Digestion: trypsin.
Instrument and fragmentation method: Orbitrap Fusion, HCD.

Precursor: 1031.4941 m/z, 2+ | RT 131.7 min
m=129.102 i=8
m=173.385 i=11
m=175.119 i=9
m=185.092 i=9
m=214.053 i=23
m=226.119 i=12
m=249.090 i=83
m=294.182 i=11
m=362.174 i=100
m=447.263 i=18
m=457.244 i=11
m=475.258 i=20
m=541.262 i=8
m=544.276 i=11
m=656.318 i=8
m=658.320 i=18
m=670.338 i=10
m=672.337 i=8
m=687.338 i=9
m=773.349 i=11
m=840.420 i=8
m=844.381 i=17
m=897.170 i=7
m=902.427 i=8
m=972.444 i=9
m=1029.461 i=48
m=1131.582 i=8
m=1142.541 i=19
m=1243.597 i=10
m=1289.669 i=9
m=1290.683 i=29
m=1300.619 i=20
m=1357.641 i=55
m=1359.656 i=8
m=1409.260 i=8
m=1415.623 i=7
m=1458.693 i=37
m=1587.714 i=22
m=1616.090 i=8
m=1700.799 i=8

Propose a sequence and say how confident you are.
TM(ox)LLETGGTIGQADNSYFK
Probability: 99%

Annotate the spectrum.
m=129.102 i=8 y1-18
m=173.385 i=11 n/a
m=175.119 i=9 n/a
m=185.092 i=9 b2-64
m=214.053 i=23 n/a
m=226.119 i=12 n/a
m=249.090 i=83 b2
m=294.182 i=11 y2
m=362.174 i=100 b3
m=447.263 i=18 a4
m=457.244 i=11 y3
m=475.258 i=20 b4
m=541.262 i=8 n/a
m=544.276 i=11 y4
m=656.318 i=8 n/a
m=658.320 i=18 y5
m=670.338 i=10 n/a
m=672.337 i=8 n/a
m=687.338 i=9 b6-18
m=773.349 i=11 y6
m=840.420 i=8 n/a
m=844.381 i=17 y7
m=897.170 i=7 n/a
m=902.427 i=8 b9-18
m=972.444 i=9 y8
m=1029.461 i=48 y9
m=1131.582 i=8 n/a
m=1142.541 i=19 y10
m=1243.597 i=10 y11
m=1289.669 i=9 n/a
m=1290.683 i=29 n/a
m=1300.619 i=20 y12
m=1357.641 i=55 y13
m=1359.656 i=8 n/a
m=1409.260 i=8 n/a
m=1415.623 i=7 n/a
m=1458.693 i=37 y14
m=1587.714 i=22 y15
m=1616.090 i=8 n/a
m=1700.799 i=8 y16

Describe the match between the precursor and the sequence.
The theoretical value, m/z 1031.4935, yields a relative error of +0.6 ppm.

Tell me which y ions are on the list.
y2, y3, y4, y5, y6, y7, y8, y9, y10, y11, y12, y13, y14, y15 and y16.

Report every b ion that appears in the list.
b2, b3 and b4.